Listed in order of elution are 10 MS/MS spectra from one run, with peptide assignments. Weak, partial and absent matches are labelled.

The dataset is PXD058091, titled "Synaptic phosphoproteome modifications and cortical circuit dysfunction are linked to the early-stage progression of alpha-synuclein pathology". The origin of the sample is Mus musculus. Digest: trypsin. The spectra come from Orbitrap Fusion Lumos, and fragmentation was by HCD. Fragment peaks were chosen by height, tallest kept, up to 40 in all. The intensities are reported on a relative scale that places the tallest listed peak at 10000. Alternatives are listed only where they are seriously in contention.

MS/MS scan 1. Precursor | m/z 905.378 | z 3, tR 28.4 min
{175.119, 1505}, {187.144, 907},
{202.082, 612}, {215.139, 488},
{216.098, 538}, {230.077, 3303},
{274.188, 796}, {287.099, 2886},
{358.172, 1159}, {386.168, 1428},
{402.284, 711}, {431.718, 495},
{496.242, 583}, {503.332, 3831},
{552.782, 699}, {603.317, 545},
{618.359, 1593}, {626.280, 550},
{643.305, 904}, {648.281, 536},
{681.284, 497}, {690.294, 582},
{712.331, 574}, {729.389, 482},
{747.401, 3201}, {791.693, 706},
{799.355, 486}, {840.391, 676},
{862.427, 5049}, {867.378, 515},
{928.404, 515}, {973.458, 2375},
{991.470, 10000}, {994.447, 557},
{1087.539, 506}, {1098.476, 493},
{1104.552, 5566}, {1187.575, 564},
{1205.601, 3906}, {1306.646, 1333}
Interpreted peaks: 175.119 -> y1, 187.144 -> int(TI-28), 202.082 -> a2, 215.139 -> int(TI), 216.098 -> int(TN), 230.077 -> b2, 274.188 -> y2, 287.099 -> b3, 358.172 -> a4, 386.168 -> b4, 402.284 -> y3, 431.718 -> y7^2, 496.242 -> y8^2, 503.332 -> y4, 552.782 -> y9^2, 618.359 -> y5, 626.280 -> b6-17, 643.305 -> b6, 712.331 -> b7-18, 729.389 -> y6-18, 747.401 -> y6, 799.355 -> b8-98, 862.427 -> y7, 928.404 -> b9-98, 973.458 -> y8-18, 991.470 -> y8, 1087.539 -> y9-17, 1104.552 -> y9, 1205.601 -> y10, 1306.646 -> y11
First choice: NDGVKESS[+79.9663]ES[+79.9663]TNTTIEDEDTKVR, 0.40; or NDGVKES[+79.9663]SES[+79.9663]TNTTIEDEDTKVR, 0.30; or NDGVKESS[+79.9663]EST[+79.9663]NTTIEDEDTKVR, 0.10; or NDGVKES[+79.9663]SEST[+79.9663]NTTIEDEDTKVR, 0.10
The site of the modification is ambiguous.
Observed mass: 2713.112 Da

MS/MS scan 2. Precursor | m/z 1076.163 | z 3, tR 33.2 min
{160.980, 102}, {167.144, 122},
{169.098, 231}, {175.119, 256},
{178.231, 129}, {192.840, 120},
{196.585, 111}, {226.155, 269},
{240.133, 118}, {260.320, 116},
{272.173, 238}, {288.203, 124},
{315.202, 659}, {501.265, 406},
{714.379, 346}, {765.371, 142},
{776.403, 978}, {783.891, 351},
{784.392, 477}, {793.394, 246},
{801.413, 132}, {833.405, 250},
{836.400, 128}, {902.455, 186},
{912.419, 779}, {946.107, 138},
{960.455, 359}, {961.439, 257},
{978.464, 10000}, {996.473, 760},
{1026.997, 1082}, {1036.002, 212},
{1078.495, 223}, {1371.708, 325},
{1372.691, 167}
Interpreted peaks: 226.155 -> b2, 315.202 -> y3, 501.265 -> y10^2, 714.379 -> y7, 784.392 -> y8-17, 801.413 -> y8, 902.455 -> y9, 912.419 -> b10, 1078.495 -> b12-98, 1371.708 -> y14
First choice: KPGNNEGSGAPS[+79.9663]PLSKSS[+79.9663]PATTVTSPNSTPAK, 0.45; or KPGNNEGSGAPS[+79.9663]PLSKS[+79.9663]SPATTVTSPNSTPAK, 0.10; or KPGNNEGSGAPS[+79.9663]PLS[+79.9663]KSSPATTVTSPNSTPAK, 0.10; or KPGNNEGSGAPSPLS[+79.9663]KSS[+79.9663]PATTVTSPNSTPAK, 0.05
The site of the modification is ambiguous.
Observed mass: 3225.467 Da

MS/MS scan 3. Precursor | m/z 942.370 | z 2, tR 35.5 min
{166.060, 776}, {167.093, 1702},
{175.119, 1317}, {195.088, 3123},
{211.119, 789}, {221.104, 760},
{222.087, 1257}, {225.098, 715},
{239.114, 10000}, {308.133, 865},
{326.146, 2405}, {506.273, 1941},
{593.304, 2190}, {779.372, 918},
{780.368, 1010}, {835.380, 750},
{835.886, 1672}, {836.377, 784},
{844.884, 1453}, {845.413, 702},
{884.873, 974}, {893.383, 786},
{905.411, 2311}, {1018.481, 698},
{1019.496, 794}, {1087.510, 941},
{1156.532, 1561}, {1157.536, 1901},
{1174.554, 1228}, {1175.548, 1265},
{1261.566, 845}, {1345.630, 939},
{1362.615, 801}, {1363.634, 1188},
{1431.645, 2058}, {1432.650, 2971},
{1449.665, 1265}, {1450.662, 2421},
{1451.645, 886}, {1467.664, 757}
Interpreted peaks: 175.119 -> y1, 211.119 -> a2, 221.104 -> b2-18, 225.098 -> int(HS), 239.114 -> b2, 308.133 -> b3-18, 326.146 -> b3, 506.273 -> y4, 593.304 -> y5, 779.372 -> y7, 893.383 -> precursor-98^2, 905.411 -> y9-98
First choice: THSTSSS[+79.9663]IGS[+79.9663]GESPFSR, 0.30; or THSTS[+79.9663]SSIGS[+79.9663]GESPFSR, 0.25; or THSTSS[+79.9663]SIGS[+79.9663]GESPFSR, 0.25; or THST[+79.9663]SSSIGS[+79.9663]GESPFSR, 0.10
The site of the modification is ambiguous.
Observed mass: 1882.725 Da

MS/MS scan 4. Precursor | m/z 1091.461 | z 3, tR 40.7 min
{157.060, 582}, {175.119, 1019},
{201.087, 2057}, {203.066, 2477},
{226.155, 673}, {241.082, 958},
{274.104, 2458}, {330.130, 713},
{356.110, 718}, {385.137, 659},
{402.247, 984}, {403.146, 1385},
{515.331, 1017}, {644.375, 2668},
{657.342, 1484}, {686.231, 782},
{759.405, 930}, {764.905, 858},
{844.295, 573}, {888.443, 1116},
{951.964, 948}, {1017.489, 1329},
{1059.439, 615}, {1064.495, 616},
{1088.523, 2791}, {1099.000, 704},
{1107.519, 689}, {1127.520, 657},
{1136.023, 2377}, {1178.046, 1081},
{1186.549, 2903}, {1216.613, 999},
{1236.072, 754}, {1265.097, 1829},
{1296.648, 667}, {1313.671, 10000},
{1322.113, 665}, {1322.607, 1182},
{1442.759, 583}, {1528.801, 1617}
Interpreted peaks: 175.119 -> y1, 201.087 -> int(AE), 203.066 -> b2, 226.155 -> int(KP), 274.104 -> b3, 330.130 -> int(AEE), 385.137 -> b4-18, 402.247 -> y3, 403.146 -> b4, 515.331 -> y4, 644.375 -> y5, 657.342 -> y11^2, 686.231 -> b7-18, 759.405 -> y6, 764.905 -> y13^2, 888.443 -> y7, 1017.489 -> y8, 1064.495 -> y18-17^2, 1088.523 -> y9, 1107.519 -> y19-98^2, 1136.023 -> y20-98^2, 1186.549 -> y21-98^2, 1216.613 -> y10, 1236.072 -> y22-98^2, 1296.648 -> y11-17, 1313.671 -> y11, 1322.113 -> y24-98^2, 1322.607 -> y24-98^2 M+1, 1528.801 -> y13
First choice: SDAEEDGVTGS[+79.9663]QDEEDSKPKAEEDEILNR, 0.98
Share of listed intensity explained: 84% | Observed mass: 3271.361 Da

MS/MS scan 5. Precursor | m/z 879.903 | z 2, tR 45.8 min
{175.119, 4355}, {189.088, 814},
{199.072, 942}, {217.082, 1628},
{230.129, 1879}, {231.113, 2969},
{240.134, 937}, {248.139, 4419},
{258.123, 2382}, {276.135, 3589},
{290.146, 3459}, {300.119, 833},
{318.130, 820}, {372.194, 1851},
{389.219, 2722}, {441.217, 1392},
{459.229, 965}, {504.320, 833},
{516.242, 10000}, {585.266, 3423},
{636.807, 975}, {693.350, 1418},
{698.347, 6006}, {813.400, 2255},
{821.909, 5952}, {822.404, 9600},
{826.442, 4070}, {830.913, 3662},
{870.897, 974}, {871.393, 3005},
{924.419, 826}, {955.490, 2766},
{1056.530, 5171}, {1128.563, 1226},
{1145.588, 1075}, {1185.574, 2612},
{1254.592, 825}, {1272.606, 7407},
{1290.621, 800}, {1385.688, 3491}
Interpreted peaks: 175.119 -> y1, 189.088 -> int(SE-28), 199.072 -> int(SE-18), 217.082 -> int(SE), 248.139 -> a2, 258.123 -> b2-18, 276.135 -> b2, 290.146 -> y2, 300.119 -> int(SET-18), 318.130 -> int(SET), 372.194 -> b3-17, 389.219 -> b3, 459.229 -> b4-17, 516.242 -> y4, 585.266 -> y5-98, 636.807 -> y11-98^2, 693.350 -> y12-98^2, 698.347 -> y6-98, 826.442 -> y7-98, 830.913 -> precursor-98^2, 870.897 -> precursor-18^2, 871.393 -> precursor-17^2, 924.419 -> y7, 955.490 -> y8-98, 1056.530 -> y9-98, 1145.588 -> b10-98, 1185.574 -> y10-98, 1272.606 -> y11-98, 1385.688 -> y12-98
First choice: QFLSETEKLS[+79.9663]PEDR, 0.99
Share of listed intensity explained: 75% | Observed mass: 1757.791 Da

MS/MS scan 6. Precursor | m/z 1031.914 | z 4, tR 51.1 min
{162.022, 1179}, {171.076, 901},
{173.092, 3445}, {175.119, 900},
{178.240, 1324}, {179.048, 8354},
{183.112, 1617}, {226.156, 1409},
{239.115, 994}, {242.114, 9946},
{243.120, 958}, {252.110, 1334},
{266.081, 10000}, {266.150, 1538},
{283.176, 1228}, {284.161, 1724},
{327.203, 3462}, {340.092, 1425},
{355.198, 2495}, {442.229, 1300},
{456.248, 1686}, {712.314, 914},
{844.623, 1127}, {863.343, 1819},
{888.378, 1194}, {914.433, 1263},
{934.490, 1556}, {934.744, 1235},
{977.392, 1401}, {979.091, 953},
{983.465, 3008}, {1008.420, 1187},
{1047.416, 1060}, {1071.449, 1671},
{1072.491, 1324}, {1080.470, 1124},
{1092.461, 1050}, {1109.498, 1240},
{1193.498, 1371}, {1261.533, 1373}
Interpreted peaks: 173.092 -> b2, 179.048 -> y1, 239.115 -> int(HT), 242.114 -> b3-98, 243.120 -> b3-98 M+1, 252.110 -> int(NH), 266.081 -> y2, 340.092 -> b3, 355.198 -> b4-98, 456.248 -> b5-98, 863.343 -> y7, 977.392 -> y8, 1080.470 -> b21-98^2, 1261.533 -> y11
First choice: TAS[+79.9663]LTSASS[+79.9663]VDGSRPQPC[+57.0215]AHSDSSEGMGQVNHTMEVSC[+57.0215], 0.15; or TAS[+79.9663]LTSASSVDGS[+79.9663]RPQPC[+57.0215]AHSDSSEGMGQVNHTMEVSC[+57.0215], 0.15; or TAS[+79.9663]LTSAS[+79.9663]SVDGSRPQPC[+57.0215]AHSDSSEGMGQVNHTMEVSC[+57.0215], 0.15; or TAS[+79.9663]LTSASSVDGSRPQPC[+57.0215]AHS[+79.9663]DSSEGMGQVNHTMEVSC[+57.0215], 0.10
The site of the modification is ambiguous.
Observed mass: 4123.627 Da

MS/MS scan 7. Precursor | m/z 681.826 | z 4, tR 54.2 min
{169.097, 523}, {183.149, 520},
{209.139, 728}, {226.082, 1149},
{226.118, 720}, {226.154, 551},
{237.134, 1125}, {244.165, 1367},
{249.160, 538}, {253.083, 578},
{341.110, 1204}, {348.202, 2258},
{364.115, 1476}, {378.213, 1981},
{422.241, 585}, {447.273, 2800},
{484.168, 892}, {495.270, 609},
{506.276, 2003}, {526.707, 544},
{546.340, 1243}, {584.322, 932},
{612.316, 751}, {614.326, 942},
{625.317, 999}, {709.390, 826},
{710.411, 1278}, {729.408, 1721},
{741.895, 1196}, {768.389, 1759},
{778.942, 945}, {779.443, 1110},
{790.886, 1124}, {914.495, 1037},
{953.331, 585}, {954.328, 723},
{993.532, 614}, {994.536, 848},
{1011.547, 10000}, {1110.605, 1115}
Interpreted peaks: 209.139 -> int(HV-28), 226.082 -> b2-18, 226.154 -> y2-18, 237.134 -> int(HV), 244.165 -> y2, 341.110 -> b3-18, 348.202 -> int(PIH), 447.273 -> int(VPIH), 506.276 -> y9^2, 729.408 -> y13^2, 778.942 -> y14^2, 779.443 -> y14^2 M+1, 914.495 -> y8, 993.532 -> y9-18, 1011.547 -> y9, 1110.605 -> y10
First choice: ENDMS[+79.9663]PSNNVVPIHVPPTTENKPK, 0.70; or ENDMSPS[+79.9663]NNVVPIHVPPTTENKPK, 0.20
The site of the modification is ambiguous.
Observed mass: 2723.275 Da

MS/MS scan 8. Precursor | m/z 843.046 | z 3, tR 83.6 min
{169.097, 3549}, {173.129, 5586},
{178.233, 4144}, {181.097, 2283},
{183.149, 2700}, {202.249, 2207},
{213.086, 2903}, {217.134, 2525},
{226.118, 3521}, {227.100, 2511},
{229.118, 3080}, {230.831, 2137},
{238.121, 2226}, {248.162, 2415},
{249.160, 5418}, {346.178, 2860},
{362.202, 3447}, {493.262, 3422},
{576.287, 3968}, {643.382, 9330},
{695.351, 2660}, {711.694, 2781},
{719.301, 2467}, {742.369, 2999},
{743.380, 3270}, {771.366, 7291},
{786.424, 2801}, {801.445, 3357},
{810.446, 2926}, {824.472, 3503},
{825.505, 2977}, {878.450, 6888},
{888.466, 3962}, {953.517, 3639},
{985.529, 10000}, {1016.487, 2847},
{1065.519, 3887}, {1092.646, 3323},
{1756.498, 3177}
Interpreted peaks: 248.162 -> y2, 249.160 -> a2, 346.178 -> b3-98, 362.202 -> y3, 493.262 -> y10^2, 643.382 -> y6, 801.445 -> y8, 878.450 -> y17^2, 888.466 -> y9, 985.529 -> y10
First choice: YLS[+79.9663]FT[+79.9663]PPEKDGFPSGTPALNTK, 0.90
Share of listed intensity explained: 35% | Observed mass: 2526.116 Da

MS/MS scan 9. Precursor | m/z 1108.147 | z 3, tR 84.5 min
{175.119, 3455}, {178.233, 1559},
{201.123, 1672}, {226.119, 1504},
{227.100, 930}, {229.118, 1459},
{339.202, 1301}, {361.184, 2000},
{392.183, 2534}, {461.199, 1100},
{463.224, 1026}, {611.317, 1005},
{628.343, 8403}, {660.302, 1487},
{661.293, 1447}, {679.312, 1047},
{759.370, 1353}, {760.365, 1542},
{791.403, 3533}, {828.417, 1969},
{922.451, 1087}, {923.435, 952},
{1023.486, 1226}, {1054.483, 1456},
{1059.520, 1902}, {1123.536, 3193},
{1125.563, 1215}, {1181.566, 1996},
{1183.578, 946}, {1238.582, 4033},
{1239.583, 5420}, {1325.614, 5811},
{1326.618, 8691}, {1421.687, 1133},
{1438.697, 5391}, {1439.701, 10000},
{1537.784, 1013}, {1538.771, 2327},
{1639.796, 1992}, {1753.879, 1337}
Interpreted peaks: 175.119 -> y1, 339.202 -> int(PGIA), 361.184 -> y3, 611.317 -> y6-17, 628.343 -> y6, 791.403 -> y7, 922.451 -> y8, 1023.486 -> y9, 1181.566 -> y11, 1238.582 -> y12, 1239.583 -> y12 M+1
First choice: C[+57.0215]DIDIRKDLY[+79.9663]ANNVM[+15.9949]S[+79.9663]GGTTMYPGIADR, 0.90
Share of listed intensity explained: 33% | Observed mass: 3321.419 Da

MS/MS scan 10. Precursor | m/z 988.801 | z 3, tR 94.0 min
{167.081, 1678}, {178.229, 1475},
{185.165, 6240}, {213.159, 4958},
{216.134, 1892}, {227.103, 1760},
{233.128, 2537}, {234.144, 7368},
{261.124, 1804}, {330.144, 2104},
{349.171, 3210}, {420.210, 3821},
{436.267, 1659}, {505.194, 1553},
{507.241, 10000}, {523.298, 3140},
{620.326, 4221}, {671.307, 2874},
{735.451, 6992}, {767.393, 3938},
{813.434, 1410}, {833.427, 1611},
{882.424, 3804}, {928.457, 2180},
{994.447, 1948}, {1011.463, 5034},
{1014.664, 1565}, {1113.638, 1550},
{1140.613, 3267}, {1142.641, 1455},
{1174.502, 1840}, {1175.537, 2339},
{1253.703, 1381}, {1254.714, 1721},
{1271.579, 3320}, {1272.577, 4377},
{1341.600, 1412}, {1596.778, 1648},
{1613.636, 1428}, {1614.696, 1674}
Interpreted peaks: 185.165 -> a2, 213.159 -> b2, 216.134 -> y2-18, 233.128 -> int(PY-28), 234.144 -> y2, 261.124 -> int(PY), 349.171 -> y3, 420.210 -> y4, 505.194 -> int(PYED), 507.241 -> y5, 620.326 -> y6, 735.451 -> b7-98, 767.393 -> y7, 833.427 -> b7, 882.424 -> y8, 1011.463 -> y9, 1140.613 -> b10, 1253.703 -> b11, 1254.714 -> b11 M+1, 1271.579 -> y11, 1272.577 -> y11 M+1
First choice: VLS[+79.9663]PLRSPPLLGSES[+79.9663]PYEDFLSADSK, 0.40; or VLSPLRS[+79.9663]PPLLGSES[+79.9663]PYEDFLSADSK, 0.40; or VLS[+79.9663]PLRSPPLLGS[+79.9663]ESPYEDFLSADSK, 0.10; or VLSPLRS[+79.9663]PPLLGS[+79.9663]ESPYEDFLSADSK, 0.10
The site of the modification is ambiguous.
Observed mass: 2963.381 Da